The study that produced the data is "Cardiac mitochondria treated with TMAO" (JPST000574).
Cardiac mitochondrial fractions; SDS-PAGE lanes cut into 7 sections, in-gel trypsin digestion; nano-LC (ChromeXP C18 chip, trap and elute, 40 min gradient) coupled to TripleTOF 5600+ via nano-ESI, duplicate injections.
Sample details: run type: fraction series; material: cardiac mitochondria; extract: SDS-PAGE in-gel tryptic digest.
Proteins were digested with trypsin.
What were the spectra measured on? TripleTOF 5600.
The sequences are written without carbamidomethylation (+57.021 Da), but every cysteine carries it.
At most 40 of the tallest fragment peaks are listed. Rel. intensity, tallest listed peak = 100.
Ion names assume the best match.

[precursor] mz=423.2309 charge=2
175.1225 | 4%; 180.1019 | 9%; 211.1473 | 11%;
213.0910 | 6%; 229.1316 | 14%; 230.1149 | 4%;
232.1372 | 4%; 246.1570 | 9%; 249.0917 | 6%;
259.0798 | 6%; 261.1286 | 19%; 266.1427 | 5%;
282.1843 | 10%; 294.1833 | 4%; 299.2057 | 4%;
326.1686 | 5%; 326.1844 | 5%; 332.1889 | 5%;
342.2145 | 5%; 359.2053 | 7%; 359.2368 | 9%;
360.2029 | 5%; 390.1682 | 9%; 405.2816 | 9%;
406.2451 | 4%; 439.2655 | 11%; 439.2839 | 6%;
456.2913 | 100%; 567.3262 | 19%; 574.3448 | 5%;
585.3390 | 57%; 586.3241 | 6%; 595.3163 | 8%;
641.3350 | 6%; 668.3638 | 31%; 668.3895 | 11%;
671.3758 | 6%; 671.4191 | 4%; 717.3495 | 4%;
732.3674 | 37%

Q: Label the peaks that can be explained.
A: y2-NH3 229.1316 | y2 246.1570 | b2 261.1286 | b3-CH4SO 326.1686 | y3-NH3 342.2145 | y3 359.2368 | b3 390.1682 | y4-NH3 439.2655 | y4 456.2913 | y5-H2O 567.3262 | y5 585.3390 | y6 732.3674

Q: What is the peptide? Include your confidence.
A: {"IM[Oxidation]EPLAR": "99%"}

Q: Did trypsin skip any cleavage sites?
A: Missed sites: 0.

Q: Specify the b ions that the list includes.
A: b2 and b3.

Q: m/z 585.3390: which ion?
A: Assignment for m/z 585.3390: y5, i.e. the last 5 residues (EPLAR), charge 1+.

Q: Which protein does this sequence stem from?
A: Protein CEBPZOS (Cebpzos, Q8BTE5), residues 4 to 10.